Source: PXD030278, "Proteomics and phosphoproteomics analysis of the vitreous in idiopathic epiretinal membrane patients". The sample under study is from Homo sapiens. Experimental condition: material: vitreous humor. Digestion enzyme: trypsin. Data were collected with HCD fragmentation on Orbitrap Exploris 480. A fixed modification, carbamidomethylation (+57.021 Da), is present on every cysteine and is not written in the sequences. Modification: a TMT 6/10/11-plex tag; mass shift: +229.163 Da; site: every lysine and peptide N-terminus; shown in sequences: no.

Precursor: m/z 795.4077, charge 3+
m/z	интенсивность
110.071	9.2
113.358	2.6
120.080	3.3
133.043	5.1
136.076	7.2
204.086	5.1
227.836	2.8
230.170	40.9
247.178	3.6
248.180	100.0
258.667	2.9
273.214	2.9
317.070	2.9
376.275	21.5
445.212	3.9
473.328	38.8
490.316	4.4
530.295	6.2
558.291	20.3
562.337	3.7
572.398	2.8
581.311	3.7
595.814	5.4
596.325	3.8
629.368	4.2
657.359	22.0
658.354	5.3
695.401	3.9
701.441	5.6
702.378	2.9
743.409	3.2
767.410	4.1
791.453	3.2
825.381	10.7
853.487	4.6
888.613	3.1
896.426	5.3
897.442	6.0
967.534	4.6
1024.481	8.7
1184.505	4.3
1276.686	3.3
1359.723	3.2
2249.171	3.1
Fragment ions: {"376.275": "y1 +K", "473.328": "y2 +P", "572.398": "y3 +V", "701.441": "y4 +E", "581.311": "b3 +SYT", "825.381": "b5 +ED", "896.426": "b6 +A", "1024.481": "b7 +Q", "1184.505": "b8 +C", "133.043": "C(cam) immonium", "136.076": "Y immonium", "230.170": "whole tag"}
Match: SYTEDAQCIDGTIEVPK [0.99]
Molecular formula: C97[13C]8H168N22[15N]2O36S | Precursor mass error: +1.3 ppm | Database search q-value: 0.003 | From protein: Beta-2-glycoprotein 1 (APOH, P02749) | Taxon: Homo sapiens | Termini: one end was not made by the enzyme